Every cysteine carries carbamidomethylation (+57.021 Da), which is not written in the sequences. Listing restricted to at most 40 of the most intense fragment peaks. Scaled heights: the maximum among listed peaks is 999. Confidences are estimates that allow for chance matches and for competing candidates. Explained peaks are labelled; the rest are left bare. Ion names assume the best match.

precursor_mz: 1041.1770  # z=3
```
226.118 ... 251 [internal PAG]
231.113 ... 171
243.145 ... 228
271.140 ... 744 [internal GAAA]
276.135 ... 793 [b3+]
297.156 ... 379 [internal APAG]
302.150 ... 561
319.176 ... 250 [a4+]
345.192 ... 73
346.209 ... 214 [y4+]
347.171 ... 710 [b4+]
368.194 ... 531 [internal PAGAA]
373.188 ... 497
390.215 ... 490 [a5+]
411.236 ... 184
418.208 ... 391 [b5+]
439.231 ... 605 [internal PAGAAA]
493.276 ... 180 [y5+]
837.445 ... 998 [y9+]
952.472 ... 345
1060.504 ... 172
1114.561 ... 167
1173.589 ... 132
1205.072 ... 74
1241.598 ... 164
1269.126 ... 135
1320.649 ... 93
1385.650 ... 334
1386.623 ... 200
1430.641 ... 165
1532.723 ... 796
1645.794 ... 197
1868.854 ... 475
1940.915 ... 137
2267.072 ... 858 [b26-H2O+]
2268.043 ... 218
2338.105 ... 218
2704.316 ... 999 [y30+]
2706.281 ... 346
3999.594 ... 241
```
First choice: FGAAAPAGAAAPASAASHIFGSSTTNGSSLFGAAK
Match confidence: 0.60
Measured neutral mass: 3120.509 Da

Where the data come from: The sample analysed here came from Verticillium dahliae JR2. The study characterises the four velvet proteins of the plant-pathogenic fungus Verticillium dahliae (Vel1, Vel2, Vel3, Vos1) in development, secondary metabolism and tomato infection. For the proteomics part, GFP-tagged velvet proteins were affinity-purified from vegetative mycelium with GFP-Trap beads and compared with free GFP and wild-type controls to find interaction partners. Conditions of this sample: strain: JR2; material: mycelium; medium: potato dextrose medium; time: 72 h growth; extract: GFP-Trap affinity pull-down. The protein sample was treated with trypsin for digestion. Acquisition was done on Q Exactive HF. Multiply charged fragments may be listed at their singly charged m/z, since the data were charge-deconvoluted.